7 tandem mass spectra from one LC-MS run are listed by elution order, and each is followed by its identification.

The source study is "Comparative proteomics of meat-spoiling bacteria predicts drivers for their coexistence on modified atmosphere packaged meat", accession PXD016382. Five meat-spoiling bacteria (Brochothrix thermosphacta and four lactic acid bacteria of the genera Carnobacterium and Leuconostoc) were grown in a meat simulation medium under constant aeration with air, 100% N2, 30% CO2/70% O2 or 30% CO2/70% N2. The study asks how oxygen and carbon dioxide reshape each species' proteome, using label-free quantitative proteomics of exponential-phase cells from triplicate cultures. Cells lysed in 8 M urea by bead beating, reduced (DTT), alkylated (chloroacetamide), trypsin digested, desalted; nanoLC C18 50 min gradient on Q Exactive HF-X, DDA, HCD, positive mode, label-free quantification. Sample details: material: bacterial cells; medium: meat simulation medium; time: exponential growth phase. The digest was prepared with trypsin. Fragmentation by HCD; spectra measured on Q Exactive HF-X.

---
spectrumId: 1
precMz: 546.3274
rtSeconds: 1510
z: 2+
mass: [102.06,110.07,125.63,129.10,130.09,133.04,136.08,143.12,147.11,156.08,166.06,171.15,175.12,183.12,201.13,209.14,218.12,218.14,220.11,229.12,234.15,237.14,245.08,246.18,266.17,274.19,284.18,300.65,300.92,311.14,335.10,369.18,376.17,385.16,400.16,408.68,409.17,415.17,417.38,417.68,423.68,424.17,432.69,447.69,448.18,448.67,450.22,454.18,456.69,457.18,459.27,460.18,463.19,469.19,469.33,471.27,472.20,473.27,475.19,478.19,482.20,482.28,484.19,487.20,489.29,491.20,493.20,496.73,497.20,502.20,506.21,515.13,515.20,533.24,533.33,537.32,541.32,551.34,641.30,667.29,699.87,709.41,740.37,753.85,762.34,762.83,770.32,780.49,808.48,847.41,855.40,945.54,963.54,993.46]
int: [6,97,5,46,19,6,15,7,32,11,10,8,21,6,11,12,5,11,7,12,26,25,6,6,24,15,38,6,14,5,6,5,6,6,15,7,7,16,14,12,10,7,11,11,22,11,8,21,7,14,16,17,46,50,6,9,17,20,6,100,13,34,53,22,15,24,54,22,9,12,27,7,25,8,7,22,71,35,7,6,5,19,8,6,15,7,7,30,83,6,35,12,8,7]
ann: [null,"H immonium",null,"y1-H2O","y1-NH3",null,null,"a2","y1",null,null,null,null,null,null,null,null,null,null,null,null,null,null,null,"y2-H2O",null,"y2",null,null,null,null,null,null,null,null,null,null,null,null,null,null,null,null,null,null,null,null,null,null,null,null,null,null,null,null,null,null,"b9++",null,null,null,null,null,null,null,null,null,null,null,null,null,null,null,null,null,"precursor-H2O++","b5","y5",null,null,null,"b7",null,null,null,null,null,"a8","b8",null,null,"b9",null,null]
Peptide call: GIVRDPAVHK
Confidence: fairly confident
Neutral mass: 1090.640 Da
Stretches of unproven order: G1-D5, P6-A7

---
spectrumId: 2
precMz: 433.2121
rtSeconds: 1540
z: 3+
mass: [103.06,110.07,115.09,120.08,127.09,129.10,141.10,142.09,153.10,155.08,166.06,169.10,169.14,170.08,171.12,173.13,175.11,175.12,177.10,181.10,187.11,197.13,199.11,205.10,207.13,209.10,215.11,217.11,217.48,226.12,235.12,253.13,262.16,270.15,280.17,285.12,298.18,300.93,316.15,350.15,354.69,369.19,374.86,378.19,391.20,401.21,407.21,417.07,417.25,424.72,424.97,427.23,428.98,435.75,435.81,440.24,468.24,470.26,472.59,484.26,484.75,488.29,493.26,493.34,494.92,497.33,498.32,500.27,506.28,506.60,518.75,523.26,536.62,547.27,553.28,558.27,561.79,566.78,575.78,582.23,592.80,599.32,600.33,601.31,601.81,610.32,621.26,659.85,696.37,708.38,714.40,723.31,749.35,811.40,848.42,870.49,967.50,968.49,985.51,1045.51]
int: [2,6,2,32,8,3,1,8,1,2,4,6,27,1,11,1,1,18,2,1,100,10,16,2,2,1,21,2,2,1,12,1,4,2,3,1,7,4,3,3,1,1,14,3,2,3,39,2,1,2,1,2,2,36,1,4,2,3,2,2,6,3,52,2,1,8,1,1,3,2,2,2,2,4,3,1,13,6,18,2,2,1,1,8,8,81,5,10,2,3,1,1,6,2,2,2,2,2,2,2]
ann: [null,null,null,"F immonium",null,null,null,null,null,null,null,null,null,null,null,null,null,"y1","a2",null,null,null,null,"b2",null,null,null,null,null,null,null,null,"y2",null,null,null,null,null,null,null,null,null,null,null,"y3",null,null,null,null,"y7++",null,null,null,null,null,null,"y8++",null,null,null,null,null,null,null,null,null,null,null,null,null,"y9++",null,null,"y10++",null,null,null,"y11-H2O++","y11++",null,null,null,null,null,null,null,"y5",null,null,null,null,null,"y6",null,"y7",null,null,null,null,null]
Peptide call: FGGTSVKDDESR
Confidence: fairly confident
Neutral mass: 1296.614 Da
Stretches of unproven order: none

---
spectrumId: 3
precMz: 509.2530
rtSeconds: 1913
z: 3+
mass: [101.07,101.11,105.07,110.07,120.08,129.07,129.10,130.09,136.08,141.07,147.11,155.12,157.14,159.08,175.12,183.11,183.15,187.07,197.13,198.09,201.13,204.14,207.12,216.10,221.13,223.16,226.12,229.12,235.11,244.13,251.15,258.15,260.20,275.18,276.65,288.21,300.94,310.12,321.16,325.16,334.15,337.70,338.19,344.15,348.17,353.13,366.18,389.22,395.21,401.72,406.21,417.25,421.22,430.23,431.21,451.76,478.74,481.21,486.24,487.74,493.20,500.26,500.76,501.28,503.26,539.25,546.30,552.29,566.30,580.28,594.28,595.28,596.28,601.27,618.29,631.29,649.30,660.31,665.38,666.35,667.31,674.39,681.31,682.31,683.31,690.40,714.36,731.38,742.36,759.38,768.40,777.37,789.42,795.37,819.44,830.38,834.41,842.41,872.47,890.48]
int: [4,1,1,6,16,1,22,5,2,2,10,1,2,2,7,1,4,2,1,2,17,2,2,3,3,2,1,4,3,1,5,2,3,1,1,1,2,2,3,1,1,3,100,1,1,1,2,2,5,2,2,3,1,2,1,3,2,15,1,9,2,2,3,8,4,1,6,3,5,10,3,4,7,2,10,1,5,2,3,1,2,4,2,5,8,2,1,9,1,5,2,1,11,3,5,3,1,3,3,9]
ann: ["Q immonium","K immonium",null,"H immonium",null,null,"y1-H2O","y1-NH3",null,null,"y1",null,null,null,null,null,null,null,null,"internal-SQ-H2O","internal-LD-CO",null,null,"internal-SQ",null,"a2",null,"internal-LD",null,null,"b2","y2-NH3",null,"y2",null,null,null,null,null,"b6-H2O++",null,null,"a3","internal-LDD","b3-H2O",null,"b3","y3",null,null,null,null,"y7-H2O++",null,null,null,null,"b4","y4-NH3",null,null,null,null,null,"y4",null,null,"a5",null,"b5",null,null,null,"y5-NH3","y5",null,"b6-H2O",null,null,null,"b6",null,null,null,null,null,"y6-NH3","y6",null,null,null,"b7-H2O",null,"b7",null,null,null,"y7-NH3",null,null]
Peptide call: HLDDVSQLDNNQK
Confidence: confident
Neutral mass: 1524.737 Da
Stretches of unproven order: H1-L2

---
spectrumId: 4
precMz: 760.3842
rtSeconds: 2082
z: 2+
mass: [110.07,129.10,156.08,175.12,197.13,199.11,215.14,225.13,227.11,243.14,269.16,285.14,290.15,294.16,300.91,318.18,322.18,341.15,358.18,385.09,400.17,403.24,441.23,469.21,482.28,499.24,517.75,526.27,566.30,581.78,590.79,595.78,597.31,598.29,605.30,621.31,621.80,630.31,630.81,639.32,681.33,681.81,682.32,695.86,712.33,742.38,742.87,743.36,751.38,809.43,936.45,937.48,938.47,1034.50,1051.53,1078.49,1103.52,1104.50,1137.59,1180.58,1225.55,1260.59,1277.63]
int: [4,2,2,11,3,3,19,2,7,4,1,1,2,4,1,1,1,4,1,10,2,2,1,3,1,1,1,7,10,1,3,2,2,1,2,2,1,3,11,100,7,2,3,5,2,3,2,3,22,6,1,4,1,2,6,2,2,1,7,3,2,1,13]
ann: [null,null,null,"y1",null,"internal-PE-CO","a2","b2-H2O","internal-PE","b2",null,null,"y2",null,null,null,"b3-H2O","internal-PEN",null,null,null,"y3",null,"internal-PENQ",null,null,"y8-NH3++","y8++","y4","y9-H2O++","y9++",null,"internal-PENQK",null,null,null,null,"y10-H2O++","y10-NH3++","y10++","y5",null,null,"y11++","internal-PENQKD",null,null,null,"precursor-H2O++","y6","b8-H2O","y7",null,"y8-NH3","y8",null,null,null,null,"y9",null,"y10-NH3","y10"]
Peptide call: ELPENQKDYLDR
Confidence: confident
Neutral mass: 1518.754 Da
Stretches of unproven order: none

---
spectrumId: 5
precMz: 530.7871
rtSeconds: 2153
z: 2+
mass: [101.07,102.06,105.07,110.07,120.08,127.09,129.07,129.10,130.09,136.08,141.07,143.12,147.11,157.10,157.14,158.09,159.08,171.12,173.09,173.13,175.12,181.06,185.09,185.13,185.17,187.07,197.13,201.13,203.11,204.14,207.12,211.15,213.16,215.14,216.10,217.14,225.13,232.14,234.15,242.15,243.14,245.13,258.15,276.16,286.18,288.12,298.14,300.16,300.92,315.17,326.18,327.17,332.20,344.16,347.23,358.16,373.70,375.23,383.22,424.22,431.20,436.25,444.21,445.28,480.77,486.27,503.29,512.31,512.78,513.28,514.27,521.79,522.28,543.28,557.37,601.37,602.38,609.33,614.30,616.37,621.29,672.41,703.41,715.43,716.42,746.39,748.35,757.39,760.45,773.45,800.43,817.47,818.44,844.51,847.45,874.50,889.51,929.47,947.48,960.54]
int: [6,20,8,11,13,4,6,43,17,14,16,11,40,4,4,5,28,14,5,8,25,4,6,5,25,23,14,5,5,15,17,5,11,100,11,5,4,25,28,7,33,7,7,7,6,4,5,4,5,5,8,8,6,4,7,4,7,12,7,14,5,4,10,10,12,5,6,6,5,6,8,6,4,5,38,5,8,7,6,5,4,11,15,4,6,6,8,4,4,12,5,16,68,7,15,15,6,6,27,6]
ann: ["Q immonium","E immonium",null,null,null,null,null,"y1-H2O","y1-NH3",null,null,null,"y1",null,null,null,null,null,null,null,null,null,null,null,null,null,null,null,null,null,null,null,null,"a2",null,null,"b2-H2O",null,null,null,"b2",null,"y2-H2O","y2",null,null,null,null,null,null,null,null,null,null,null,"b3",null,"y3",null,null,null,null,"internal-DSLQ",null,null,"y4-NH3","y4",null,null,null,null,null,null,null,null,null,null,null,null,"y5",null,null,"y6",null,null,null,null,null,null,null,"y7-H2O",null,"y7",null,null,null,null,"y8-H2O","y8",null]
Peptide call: LEDSLQVEK
Confidence: confident
Neutral mass: 1059.560 Da
Stretches of unproven order: none

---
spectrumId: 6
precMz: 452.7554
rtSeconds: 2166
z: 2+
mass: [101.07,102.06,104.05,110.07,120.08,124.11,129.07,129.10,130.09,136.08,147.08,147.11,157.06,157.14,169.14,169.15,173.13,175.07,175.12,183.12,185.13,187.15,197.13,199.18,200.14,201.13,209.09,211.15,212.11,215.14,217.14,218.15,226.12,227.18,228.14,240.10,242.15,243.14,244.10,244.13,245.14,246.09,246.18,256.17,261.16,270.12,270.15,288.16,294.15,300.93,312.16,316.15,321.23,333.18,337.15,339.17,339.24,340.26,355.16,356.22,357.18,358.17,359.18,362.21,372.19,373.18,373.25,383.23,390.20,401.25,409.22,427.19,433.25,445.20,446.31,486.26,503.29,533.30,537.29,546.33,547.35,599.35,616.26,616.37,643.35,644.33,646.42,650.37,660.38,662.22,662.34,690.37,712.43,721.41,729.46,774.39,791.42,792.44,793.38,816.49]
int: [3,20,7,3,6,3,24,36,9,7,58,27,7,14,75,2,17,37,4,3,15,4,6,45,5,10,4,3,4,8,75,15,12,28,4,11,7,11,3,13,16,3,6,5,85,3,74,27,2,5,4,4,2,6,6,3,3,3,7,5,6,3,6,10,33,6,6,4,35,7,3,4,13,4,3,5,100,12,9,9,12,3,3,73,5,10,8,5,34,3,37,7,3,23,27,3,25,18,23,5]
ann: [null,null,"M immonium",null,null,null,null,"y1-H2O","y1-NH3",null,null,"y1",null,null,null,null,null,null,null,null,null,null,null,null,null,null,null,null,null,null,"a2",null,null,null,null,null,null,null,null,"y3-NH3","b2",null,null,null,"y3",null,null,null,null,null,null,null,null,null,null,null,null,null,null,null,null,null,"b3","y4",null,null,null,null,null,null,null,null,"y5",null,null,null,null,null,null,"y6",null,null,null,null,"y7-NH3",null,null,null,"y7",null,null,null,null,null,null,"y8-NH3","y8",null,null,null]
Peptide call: IMNLATGGK
Confidence: confident
Neutral mass: 903.496 Da
Stretches of unproven order: none
Another precursor seems to contribute: IAAIQYAR, charge 2, m/z 453.27; its peaks: 175.12 is y1 | 185.13 is b2 | 256.17 is b3 | 409.22 is y3 | 537.29 is y4 | 650.37 is y5 | 721.41 is y6 | 792.44 is y7

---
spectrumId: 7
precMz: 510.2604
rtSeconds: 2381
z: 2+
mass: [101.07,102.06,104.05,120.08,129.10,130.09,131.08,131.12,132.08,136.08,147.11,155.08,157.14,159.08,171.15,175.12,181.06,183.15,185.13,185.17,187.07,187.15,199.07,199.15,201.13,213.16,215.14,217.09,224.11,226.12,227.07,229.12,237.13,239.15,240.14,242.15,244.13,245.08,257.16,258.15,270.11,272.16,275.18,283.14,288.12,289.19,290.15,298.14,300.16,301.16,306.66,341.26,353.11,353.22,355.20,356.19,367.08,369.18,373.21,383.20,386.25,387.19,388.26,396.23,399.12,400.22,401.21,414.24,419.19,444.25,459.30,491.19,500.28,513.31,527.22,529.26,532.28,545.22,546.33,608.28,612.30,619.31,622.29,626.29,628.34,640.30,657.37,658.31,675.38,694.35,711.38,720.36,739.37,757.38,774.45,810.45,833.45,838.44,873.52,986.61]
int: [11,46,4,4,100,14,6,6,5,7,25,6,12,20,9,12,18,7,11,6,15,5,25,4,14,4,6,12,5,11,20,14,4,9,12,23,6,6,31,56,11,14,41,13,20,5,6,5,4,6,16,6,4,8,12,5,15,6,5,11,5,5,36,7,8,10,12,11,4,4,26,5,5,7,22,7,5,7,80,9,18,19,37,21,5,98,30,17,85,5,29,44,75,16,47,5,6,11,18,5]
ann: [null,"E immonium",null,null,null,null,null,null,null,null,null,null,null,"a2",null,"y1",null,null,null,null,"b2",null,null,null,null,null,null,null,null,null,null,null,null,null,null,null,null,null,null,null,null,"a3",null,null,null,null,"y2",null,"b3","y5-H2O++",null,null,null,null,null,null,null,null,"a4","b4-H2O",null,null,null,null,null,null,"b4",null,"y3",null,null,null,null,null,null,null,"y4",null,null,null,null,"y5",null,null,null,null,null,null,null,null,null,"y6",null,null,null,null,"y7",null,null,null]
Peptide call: DAITSIEDR
Confidence: fairly confident
Neutral mass: 1018.506 Da
Stretches of unproven order: D1-A2
Another precursor seems to contribute: EDGDKIVVESALQK, charge 3, m/z 510.95; its peaks: 147.11 is y1 | 245.08 is b2 | 275.18 is y2 | 388.26 is y3 | 459.30 is y4 | 545.22 is b5 | 546.33 is y5 | 658.31 is b6 | 675.38 is y6 | 757.38 is b7 | 774.45 is y7 | 873.52 is y8 | 986.61 is y9